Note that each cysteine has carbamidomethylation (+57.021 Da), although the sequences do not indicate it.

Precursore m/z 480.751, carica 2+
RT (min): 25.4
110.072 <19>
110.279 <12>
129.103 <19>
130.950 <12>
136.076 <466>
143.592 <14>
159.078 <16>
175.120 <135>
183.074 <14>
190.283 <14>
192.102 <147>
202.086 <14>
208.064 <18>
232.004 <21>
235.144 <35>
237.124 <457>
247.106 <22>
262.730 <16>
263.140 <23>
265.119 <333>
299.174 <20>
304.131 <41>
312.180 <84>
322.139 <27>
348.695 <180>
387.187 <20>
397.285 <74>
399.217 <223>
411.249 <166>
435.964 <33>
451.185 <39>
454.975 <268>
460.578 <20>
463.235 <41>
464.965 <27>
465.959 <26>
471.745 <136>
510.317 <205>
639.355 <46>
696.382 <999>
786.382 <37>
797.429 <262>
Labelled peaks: 175.120 = y1, 312.180 = y2, 411.249 = y3, 510.317 = y4, 639.355 = y5, 696.382 = y6, 348.695 = y6(2+), 797.429 = y7, 399.217 = y7(2+), 265.119 = b2, 322.139 = b3, 451.185 = b4, 786.382 = b7, 247.106 = b2-18, 304.131 = b3-18, 237.124 = a2, 471.745 = p-18(2+), 159.078 = internal TG, 387.187 = internal TGEV, 110.072 = H immonium, 136.076 = Y immonium
Peptide: YTGEVVHR
Confidence: 99%
Alternative assignments: none close
Elemental formula: C42H65N13O13; Bond coverage: 7 of 7; Species: Homo sapiens; Neutral mass: 959.487 Da

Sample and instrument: Sample: Homo sapiens. Spectra were acquired by HCD fragmentation.